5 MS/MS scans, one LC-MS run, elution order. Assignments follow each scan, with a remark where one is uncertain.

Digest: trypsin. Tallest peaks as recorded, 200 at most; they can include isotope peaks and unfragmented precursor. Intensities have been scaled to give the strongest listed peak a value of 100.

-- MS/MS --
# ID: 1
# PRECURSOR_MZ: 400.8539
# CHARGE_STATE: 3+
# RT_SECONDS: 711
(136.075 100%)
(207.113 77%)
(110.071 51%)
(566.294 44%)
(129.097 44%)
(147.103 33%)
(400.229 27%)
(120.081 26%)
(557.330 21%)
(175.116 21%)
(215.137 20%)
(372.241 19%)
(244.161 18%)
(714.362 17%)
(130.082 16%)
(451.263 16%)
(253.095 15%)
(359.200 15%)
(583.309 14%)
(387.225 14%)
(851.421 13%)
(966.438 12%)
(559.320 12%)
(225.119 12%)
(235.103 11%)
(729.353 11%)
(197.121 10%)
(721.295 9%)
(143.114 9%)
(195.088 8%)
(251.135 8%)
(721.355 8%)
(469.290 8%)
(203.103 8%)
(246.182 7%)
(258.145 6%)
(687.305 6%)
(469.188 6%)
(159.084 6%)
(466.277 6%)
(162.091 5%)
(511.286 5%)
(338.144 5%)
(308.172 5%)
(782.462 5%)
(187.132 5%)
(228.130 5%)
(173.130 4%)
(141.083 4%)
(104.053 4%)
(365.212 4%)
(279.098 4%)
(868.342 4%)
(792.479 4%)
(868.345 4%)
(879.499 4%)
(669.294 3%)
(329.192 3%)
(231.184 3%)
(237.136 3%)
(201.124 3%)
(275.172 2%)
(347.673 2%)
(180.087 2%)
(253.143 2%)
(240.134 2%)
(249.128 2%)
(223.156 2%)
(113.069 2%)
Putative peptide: SFDHMAEHVK
Posterior probability: 0.95
What each peak is: 207.113 -> a2, 110.071 -> imm H, 566.294 -> y5-NH3, 120.081 -> imm F, 714.362 -> y6, 583.309 -> y5, 851.421 -> y7, 966.438 -> y8, 235.103 -> b2, 246.182 -> y2, 469.188 -> b4-H2O, 338.144 -> AEH internal, 104.053 -> imm M

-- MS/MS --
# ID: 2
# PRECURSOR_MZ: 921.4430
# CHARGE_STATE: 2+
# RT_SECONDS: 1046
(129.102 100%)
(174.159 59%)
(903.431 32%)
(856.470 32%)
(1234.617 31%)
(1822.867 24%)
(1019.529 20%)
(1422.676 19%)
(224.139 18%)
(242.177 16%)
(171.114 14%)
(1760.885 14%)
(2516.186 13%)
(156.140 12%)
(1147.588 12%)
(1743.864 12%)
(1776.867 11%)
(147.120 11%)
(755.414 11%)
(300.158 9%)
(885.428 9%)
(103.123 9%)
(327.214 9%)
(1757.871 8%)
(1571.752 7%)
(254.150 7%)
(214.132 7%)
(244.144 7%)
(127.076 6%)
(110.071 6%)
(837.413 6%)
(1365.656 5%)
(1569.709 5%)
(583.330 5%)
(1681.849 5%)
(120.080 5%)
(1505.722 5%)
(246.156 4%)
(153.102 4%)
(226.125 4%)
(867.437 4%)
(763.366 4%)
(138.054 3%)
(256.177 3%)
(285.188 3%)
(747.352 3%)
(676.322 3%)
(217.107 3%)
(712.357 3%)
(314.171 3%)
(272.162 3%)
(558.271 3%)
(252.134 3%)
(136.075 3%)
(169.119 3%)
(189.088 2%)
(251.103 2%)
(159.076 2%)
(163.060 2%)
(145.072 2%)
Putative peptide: ASIM(ox)GMSQYTTASHIAR as its M+1 isotope
Posterior probability: 0.99
What each peak is: 856.470 -> y8, 1234.617 -> y11, 1019.529 -> y9, 1422.676 -> y13, 1147.588 -> y10, 755.414 -> y7, 885.428 -> y16(2+), 254.150 -> b3-H2O, 110.071 -> imm H, 1365.656 -> y12, 1569.709 -> y14, 583.330 -> y5, 1505.722 -> y14-CH4SO, 246.156 -> y2, 272.162 -> b3, 136.075 -> imm Y, 159.076 -> b2

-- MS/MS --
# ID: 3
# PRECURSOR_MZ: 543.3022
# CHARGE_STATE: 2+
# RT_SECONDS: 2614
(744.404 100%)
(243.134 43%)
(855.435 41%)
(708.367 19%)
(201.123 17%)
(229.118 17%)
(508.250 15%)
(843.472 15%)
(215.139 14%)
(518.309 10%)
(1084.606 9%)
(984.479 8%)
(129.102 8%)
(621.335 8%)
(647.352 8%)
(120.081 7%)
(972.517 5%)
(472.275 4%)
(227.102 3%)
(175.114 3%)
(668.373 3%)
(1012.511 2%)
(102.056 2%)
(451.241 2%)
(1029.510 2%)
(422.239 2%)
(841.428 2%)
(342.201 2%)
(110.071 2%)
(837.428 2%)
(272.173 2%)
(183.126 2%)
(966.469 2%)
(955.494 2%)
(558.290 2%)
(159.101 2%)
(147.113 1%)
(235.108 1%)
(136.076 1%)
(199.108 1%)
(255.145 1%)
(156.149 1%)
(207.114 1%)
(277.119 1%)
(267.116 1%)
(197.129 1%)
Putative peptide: unidentified

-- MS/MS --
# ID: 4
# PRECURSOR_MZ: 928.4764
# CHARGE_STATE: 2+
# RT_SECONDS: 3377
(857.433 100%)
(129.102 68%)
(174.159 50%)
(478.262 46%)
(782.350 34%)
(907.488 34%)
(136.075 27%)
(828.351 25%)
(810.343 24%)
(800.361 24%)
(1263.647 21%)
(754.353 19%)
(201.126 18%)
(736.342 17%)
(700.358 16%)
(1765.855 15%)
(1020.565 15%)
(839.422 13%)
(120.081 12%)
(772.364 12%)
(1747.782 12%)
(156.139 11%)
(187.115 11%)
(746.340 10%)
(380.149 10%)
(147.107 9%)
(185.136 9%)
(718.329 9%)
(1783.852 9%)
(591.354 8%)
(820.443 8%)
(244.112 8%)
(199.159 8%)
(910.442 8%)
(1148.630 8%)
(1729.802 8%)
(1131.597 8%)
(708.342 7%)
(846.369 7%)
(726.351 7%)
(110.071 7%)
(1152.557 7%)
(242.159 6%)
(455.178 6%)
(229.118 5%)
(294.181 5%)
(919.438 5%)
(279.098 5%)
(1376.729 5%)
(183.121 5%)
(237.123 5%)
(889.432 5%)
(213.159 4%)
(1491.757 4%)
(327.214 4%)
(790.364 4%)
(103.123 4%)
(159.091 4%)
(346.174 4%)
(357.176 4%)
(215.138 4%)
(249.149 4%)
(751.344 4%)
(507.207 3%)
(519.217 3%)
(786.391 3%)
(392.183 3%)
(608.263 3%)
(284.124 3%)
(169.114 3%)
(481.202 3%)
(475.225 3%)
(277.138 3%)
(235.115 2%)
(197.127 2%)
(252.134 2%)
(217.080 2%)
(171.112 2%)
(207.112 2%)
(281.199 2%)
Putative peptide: VTYDLDQISTQLPSFK as its M+1 isotope
Posterior probability: 0.99
What each peak is: 129.102 -> y1-H2O, 478.262 -> y4, 907.488 -> y8, 136.075 -> imm Y, 1263.647 -> y11, 201.126 -> b2, 1020.565 -> y9, 120.081 -> imm F, 591.354 -> y5, 820.443 -> y7, 1148.630 -> y10, 1131.597 -> y10-NH3, 294.181 -> y2, 1376.729 -> y12, 1491.757 -> y13, 346.174 -> b3-H2O, 357.176 -> LDQ internal, 507.207 -> YDLD internal

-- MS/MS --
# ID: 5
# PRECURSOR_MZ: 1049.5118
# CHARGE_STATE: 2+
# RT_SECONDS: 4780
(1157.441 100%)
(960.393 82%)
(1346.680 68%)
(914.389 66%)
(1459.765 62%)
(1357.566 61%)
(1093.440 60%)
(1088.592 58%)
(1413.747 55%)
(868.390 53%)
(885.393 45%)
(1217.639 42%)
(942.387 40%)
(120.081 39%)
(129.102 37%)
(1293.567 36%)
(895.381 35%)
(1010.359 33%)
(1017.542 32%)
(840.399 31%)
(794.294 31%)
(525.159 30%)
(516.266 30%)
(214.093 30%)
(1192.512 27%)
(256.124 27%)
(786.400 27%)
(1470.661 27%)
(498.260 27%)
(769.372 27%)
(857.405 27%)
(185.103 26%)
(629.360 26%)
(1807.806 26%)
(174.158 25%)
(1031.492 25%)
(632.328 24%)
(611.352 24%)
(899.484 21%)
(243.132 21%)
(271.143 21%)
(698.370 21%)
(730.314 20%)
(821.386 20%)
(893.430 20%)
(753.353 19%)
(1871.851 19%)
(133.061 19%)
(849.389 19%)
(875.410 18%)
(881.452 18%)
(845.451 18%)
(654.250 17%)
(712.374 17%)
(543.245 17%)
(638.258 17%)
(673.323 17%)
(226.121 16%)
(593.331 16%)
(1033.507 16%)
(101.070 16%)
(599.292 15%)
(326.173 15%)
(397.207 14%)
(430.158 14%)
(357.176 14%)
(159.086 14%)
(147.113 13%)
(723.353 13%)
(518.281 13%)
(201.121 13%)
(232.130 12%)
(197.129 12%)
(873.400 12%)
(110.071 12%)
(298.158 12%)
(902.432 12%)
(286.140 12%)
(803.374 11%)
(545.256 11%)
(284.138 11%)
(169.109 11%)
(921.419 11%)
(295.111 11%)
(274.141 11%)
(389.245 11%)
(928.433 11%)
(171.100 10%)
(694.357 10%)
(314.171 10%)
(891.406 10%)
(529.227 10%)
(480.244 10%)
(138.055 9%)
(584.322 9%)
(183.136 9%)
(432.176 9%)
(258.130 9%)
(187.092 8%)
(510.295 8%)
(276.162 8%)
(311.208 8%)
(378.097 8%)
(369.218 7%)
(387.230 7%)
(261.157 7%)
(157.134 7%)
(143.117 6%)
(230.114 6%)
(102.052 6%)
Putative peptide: FM(ox)DDILEETELLNELTR as its M+1 isotope
Posterior probability: 0.99
What each peak is: 1346.680 -> y11, 1459.765 -> y12, 1088.592 -> y9, 1217.639 -> y10, 120.081 -> imm F, 525.159 -> b4, 632.328 -> y5, 893.430 -> y15-NH3(2+), 638.258 -> b5, 295.111 -> b2, 389.245 -> y3, 276.162 -> y2